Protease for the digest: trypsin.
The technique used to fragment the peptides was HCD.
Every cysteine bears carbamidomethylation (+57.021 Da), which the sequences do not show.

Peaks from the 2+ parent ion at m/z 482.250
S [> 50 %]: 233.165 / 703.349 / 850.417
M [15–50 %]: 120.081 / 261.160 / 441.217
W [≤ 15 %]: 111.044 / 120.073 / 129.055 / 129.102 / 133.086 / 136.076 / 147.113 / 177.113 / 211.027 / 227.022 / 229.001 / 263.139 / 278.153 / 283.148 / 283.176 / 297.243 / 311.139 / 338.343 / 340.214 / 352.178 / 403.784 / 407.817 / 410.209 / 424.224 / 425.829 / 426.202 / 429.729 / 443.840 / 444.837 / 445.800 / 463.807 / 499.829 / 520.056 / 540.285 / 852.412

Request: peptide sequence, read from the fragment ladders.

The precursor's neutral mass is 962.485 Da, given m/z 482.250 and charge 2+.

Take water plus a proton (19.018) as the start and read the y series from the C-terminus:
y1 147.113: +128.095 = K
y2 278.153: +131.040 = M
y3 441.217: +163.064 = Y
y4 540.285: +99.068 = V
y5 703.349: +163.064 = Y
y6 850.417: +147.068 = F
Last y -> MH+ (whole peptide): 113.08 = L/I

b ladder, starting at 1.007 for a proton, read from the N-terminus:
b2 261.160: +260.153 = a mass that would fit F + L/I
b3 424.224: +163.064 = Y

Peptide match IFYVYMK; calc. mass 962.494 Da. The masses do not tell L from I, so that choice is not read from the ladders.

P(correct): 0.90
Peaks accounted for: 120.08 is imm. F; 129.10 is y1-18; 136.08 is imm. Y; 147.11 is y1; 233.17 is a2; 261.16 is b2; 263.14 is int(YV); 278.15 is y2; 311.14 is int(FY); 352.18 is y5^2; 410.21 is int(FYV); 424.22 is b3; 426.20 is int(YVY); 441.22 is y3; 540.29 is y4; 703.35 is y5; 850.42 is y6